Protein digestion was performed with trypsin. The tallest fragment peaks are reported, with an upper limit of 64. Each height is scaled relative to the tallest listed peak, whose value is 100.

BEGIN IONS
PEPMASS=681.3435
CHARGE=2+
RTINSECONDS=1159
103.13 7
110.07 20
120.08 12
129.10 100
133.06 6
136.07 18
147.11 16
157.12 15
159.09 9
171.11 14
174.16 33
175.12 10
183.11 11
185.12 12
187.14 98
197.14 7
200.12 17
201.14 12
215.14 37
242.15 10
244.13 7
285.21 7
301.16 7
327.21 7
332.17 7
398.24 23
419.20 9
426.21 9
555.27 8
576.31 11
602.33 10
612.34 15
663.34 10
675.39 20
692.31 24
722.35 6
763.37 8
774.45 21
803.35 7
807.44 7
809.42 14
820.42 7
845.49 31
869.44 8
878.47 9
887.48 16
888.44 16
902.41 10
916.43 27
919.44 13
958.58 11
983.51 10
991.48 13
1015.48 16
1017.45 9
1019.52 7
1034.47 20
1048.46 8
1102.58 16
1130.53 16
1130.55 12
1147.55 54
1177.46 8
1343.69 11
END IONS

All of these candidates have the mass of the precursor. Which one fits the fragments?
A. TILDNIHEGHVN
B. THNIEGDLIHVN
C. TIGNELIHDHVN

(A)
Matching the b and y ions to the spectrum gives 9 for A, 2 for B and 5 for C.

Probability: 0.99
Explained peaks: 187.14 (a(2)), 1147.55 (y(10)), 215.14 (b(2)), 692.31 (y(6)), 110.07 (imm H), 1034.47 (y(9)), 1130.53 (y(10)-NH3), 919.44 (y(8)), 1130.55 (b(10)), 902.41 (y(8)-NH3), 426.21 (y(4)), 1017.45 (y(9)-NH3), 807.44 (b(7)), 133.06 (y(1))